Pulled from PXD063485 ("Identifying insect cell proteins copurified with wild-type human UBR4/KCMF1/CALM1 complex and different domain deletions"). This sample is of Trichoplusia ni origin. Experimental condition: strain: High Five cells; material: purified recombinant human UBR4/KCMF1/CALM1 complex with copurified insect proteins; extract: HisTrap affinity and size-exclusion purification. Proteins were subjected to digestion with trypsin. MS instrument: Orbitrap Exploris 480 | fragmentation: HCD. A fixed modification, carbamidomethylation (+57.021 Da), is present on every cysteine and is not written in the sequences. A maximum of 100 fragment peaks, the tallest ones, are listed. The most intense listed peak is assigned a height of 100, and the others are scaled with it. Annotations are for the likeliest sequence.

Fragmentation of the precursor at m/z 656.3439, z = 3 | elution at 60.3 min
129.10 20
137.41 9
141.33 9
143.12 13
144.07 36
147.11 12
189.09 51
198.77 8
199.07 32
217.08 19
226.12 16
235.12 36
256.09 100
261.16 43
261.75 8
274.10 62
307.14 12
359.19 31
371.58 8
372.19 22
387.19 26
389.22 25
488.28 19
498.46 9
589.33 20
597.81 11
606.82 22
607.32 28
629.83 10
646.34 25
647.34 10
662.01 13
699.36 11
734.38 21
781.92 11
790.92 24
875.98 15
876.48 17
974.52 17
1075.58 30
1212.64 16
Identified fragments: {"147.11": "y1", "261.16": "y2", "389.22": "y3", "488.28": "y4", "589.33": "y5", "974.52": "y9", "1075.58": "y10", "1212.64": "y11", "606.82": "y11++", "734.38": "y14++", "790.92": "y15++", "875.98": "y17++", "217.08": "b2", "274.10": "b3", "387.19": "b4", "129.10": "y1-H2O", "372.19": "y3-NH3", "597.81": "y11-H2O++", "646.34": "y12-H2O++", "781.92": "y15-H2O++", "199.07": "b2-H2O", "256.09": "b3-H2O", "189.09": "a2", "359.19": "a4", "235.12": "internal PH", "607.32": "y11++ isotope", "876.48": "y17++ isotope"}
Top hit: DTGLLASPHTSANLTVQNK (0.99)
Modifications: none
Elemental formula: C83H139N25O30
Bond coverage: 12 of 18
Protein: E3 ubiquitin-protein ligase (LOC113507692, A0A7E5WZW1)
Location: 1332-1350
Taxon: Trichoplusia ni
Observed mass: 1966.010 Da
Residues whose order the peaks leave open: D1-T2, A6-P8, S11-L14